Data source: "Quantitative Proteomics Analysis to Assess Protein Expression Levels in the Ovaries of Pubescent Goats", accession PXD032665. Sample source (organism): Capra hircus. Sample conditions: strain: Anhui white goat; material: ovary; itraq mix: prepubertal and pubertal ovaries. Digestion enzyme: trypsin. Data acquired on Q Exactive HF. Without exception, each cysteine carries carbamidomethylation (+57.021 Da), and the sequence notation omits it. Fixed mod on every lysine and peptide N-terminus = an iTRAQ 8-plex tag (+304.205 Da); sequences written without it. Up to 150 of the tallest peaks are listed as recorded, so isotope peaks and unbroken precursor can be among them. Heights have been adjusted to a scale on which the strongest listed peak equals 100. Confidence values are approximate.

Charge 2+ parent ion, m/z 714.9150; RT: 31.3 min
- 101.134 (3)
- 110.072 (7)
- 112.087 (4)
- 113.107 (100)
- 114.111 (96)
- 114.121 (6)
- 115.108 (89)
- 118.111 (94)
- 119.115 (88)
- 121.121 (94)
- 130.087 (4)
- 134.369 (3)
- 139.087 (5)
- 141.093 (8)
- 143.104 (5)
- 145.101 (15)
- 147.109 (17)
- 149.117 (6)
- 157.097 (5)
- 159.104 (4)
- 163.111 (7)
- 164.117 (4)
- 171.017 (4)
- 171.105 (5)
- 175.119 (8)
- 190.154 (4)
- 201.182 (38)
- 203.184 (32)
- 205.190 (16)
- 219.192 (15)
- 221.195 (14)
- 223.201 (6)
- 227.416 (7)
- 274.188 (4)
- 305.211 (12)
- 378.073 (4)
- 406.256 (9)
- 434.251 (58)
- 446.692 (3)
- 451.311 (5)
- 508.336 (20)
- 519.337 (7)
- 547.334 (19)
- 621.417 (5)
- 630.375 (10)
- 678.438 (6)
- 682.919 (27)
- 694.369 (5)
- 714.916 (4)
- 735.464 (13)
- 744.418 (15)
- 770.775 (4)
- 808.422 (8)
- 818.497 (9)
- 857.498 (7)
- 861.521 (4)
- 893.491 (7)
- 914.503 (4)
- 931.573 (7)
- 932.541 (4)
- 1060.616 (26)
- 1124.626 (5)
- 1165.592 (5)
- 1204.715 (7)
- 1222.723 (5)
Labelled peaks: 113.107 reporter ion, 114.111 reporter ion, 118.111 reporter ion, 121.121 reporter ion, 115.108 reporter ion, 119.115 reporter ion, 434.251 b1, 682.919 precursor-CH4SO²⁺, 508.336 y2, 547.334 b2, 744.418 b5-CH4SO, 735.464 y5, 305.211 tag ion, 630.375 b3-CH4SO, 818.497 y6-CH4SO, 406.256 a1, 808.422 b5, 519.337 a2, 857.498 b6-CH4SO, 678.438 y4, 114.121 reporter ion, 694.369 b3, 621.417 y3, 451.311 y1, 714.916 precursor²⁺
Possible peptides:
1. ELM(ox)GGIGK | 99%
Modified residues: oxidation on M3
Elemental formula: C48[13C]14H109N15[15N]2O18S
Bonds covered: 7 of 7
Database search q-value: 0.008
Precursor neutral mass: 1427.815 Da
Order taken from the database: none